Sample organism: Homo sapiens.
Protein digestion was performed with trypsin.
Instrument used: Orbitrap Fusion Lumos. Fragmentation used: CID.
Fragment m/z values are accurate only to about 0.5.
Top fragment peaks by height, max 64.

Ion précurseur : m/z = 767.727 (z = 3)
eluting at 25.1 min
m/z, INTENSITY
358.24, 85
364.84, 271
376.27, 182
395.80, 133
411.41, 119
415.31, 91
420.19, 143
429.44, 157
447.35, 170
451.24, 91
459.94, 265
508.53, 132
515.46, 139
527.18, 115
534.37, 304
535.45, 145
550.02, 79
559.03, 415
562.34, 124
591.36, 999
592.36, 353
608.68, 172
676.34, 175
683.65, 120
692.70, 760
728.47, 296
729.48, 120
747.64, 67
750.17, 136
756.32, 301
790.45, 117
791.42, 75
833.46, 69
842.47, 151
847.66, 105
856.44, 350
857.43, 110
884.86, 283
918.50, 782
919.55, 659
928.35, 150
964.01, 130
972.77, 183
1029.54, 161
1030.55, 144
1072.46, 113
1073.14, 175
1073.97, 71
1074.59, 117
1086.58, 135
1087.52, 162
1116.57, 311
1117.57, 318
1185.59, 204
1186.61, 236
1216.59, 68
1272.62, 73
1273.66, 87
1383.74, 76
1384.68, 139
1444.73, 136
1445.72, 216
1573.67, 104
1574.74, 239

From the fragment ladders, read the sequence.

Precursor record: m/z 767.727 | charge 3+ | neutral mass 2300.159 Da.

Stepping through the y ions from the C-terminus, beginning from water plus a proton (19.018):
y1 376.27: +357.25 = K(+229.16)
y2 447.35: +71.08 = A
y3 534.37: +87.02 = S
y4 591.36: +56.99 = G
y5 728.47: +137.11 = H
y? 1029.54: +301.07 = perhaps D + W (order unknown)
y? 1116.57: +87.03 = S
y? 1383.74: +267.17 = a gap that this step does not resolve
From the last y ion to the intact peptide (MH+): 917.43 = a gap that this step does not resolve

b-ion ladder, read starting at the N-terminus, from a single proton (1.007):
b1 358.24: +357.23 = Q with the terminal +229.16
b2 415.31: +57.07 = G
b3 562.34: +147.03 = F
b4 676.34: +114.00 = N
b5 790.45: +114.11 = N
b6 918.50: +128.05 = Q
b8 1086.58: +168.08 = perhaps A + P (order unknown)
b9 1185.59: +99.01 = V
b10 1272.62: +87.03 = S
b12 1444.73: +172.11 = perhaps A + T, or D + G (order unknown)
b13 1573.67: +128.94 = E

What the steps support is (tmt)-QGFNNQ<gap 168.08>VS<gap 172.11>EHGSAK(tmt); they leave the rest open.

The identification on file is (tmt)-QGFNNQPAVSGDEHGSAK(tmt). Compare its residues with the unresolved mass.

168.08: PA, 168.090 by calculation
172.11: GD, 172.048 by calculation
Whole peptide: calculated 2300.155 Da, measured 2300.159.

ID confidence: 99%
Fragment assignments:
  591.36 y4
  918.50 b6
  692.70 y12 2+
  559.03 y9 2+
  592.36 y4 iso1
  1116.57 y9
  534.37 y3
  756.32 y13 2+
  728.47 y5
  884.86 b15 2+
  364.84 y5 2+
  459.94 b6 2+
  1185.59 b9
  972.77 y17 2+
  376.27 y1
  676.34 b4
  608.68 y10 2+
  447.35 y2
  1029.54 y8
  928.35 b16 2+
  535.45 y3 iso1
  515.46 y8 2+
  1444.73 b12
  1086.58 b8
  562.34 b3
  729.48 y5 iso1
  790.45 b5
  1573.67 b13
  415.31 b2
  358.24 b1
  550.02 y9-H2O 2+
  1383.74 y12
  791.42 b5 iso1
  1272.62 b10
  747.64 y13-H2O 2+